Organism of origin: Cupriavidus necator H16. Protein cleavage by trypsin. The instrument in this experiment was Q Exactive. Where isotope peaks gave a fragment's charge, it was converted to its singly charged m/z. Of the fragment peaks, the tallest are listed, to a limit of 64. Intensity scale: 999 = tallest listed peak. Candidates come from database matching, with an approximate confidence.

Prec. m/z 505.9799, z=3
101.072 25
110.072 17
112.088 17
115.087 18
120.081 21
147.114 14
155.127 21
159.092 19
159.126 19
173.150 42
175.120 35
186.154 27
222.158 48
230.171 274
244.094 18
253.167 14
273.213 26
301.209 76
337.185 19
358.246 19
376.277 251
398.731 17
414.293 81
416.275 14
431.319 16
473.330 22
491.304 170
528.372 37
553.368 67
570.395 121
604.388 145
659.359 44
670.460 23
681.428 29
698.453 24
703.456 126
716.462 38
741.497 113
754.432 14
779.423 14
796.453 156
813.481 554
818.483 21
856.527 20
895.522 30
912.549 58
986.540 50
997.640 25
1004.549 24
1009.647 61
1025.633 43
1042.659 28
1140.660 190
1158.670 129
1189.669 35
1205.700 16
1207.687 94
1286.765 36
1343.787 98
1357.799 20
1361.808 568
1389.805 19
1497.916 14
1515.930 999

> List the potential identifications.
(tmt)-AIRQDVLDK(tmt)
How sure: 99%
Lower-ranked matches: nothing close

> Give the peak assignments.
immonium Q	101.072
immonium R-NH3	112.088
whole tag	230.171
int QD	244.094
a1	273.213
b1	301.209
y1	376.277
b5-NH3^2	398.731
b2	414.293
y2	491.304
b3-NH3	553.368
b3	570.395
y3	604.388
a4	670.460
b4-NH3	681.428
b4	698.453
y4	703.456
b5-NH3	796.453
b5	813.481
y5	818.483
b6-NH3	895.522
b6	912.549
a7	997.640
b7	1025.633
b8	1140.660
precursor	1515.930

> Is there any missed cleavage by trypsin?
1: after R3.

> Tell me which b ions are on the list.
b1, b2, b3, b4, b5, b6, b7 and b8.

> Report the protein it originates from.
Acetoacetyl-CoA reductase (phaB, P14697), residues 193 to 201.

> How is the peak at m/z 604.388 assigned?
The peak at m/z 604.388 belongs to y3, i.e. the last 3 residues (LDK), charge 1+.